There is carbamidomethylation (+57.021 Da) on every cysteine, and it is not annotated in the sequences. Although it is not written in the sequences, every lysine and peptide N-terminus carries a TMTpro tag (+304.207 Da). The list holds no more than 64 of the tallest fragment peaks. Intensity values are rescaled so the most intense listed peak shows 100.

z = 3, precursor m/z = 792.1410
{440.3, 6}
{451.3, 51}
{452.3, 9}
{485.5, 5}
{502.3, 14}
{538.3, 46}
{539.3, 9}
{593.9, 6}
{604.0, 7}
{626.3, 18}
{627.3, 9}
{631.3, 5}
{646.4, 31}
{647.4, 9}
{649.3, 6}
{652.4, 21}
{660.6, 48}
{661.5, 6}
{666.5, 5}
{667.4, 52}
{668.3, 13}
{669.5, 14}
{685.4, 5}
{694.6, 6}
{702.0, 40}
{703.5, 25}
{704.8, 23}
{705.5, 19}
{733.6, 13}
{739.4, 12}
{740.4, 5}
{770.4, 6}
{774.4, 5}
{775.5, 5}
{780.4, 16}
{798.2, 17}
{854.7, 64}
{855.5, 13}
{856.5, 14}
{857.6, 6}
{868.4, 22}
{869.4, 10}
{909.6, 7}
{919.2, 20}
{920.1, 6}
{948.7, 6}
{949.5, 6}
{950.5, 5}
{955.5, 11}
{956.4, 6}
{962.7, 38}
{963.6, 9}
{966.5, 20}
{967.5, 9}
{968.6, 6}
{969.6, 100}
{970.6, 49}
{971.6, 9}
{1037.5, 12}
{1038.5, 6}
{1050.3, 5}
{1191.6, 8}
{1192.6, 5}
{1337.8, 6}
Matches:
1) DLLPLLPGTIAGEIESK (99%)
Mods: only the fixed ones | Intensity explained: 72% | Backbone bonds with an ion: 11 of 16 | Protein's organism: Homo sapiens | Residues the ladder does not order: D1-L3, P4-L5, P7-G8, T9-I10
Fragment matches: 451.3: y1, 452.3: y1 M+1, 538.3: y2, 539.3: y2 M+1, 604.0: b9-H2O^2, 626.3: y9^2, 646.4: b3, 647.4: b3 M+1, 649.3: y3-H2O, 660.6: b10-H2O^2, 667.4: y3, 668.3: y3 M+1, 669.5: b10^2, 703.5: y11^2, 704.8: b11^2, 733.6: b12^2, 780.4: y4, 798.2: b13^2, 854.7: b14^2, 856.5: b5, 857.6: b5 M+1, 909.6: y5, 919.2: b15^2, 949.5: y6-NH3, 962.7: b16^2, 966.5: y6, 967.5: y6 M+1, 969.6: b6, 970.6: b6 M+1, 1037.5: y7, 1038.5: y7 M+1, 1337.8: b10

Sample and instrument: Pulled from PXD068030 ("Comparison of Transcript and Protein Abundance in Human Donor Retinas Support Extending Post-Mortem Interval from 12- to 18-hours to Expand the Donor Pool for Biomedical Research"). The sample comes from Homo sapiens. Sample details: material: retina (macular punch inferior to fovea); mixed in multiplex: post-mortem interval 12 h and 18 h, 7 donors; fraction: high pH fraction 31% acetonitrile. The protein sample was treated with trypsin for digestion. MS instrument: Orbitrap Eclipse | fragmentation: CID. Expect fragment mass errors of up to 0.5 m/z.